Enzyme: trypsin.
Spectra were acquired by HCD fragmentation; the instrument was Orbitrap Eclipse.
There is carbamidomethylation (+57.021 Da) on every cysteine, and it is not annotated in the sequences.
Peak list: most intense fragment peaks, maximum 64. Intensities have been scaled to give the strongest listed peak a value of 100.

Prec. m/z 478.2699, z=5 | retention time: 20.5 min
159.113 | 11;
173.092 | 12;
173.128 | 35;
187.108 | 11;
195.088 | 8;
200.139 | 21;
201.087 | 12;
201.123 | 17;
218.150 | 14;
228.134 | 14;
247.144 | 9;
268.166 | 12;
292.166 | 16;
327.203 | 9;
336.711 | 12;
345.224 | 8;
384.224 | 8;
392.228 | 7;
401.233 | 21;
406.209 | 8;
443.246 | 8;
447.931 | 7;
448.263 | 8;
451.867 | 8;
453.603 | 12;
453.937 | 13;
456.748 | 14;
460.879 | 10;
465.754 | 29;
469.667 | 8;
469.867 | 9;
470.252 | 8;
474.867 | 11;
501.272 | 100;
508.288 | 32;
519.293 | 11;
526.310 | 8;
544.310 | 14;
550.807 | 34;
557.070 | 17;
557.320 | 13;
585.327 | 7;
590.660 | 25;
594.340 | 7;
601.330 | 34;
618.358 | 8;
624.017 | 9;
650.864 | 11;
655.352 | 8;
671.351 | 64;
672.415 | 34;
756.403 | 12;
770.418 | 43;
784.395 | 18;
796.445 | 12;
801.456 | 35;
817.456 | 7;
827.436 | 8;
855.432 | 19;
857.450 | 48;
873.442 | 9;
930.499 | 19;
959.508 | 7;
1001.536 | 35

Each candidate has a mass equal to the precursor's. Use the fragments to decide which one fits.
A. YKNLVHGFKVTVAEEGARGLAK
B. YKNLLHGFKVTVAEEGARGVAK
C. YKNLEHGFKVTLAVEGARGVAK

A, that is, YKNLVHGFKVTVAEEGARGLAK.

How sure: very strong, 99%
Fragment assignments: {"173.09": "int(AE-CO)", "195.09": "int(HG)", "200.14": "y(2)-H2O", "201.09": "int(AE)", "201.12": "y(2)-NH3", "218.15": "y(2)", "228.13": "int(NL)", "292.17": "b(2)", "327.20": "int(NLV)", "336.71": "y(7)^2+", "392.23": "y(8)-H2O^2+", "401.23": "y(8)^2+", "406.21": "b(3)", "456.75": "y(9)-H2O^2+", "465.75": "y(9)^2+", "470.25": "int(HGFK)", "474.87": "precursor-NH3^5+", "501.27": "y(10)^2+", "519.29": "b(4)", "544.31": "b(9)^2+", "550.81": "y(11)^2+", "585.33": "b(10)-NH3^2+", "590.66": "y(17)^3+", "601.33": "y(12)^2+", "618.36": "b(5)", "650.86": "y(13)^2+", "672.42": "y(7)", "796.45": "precursor^3+", "801.46": "y(8)", "930.50": "y(9)", "959.51": "b(8)", "1001.54": "y(10)"}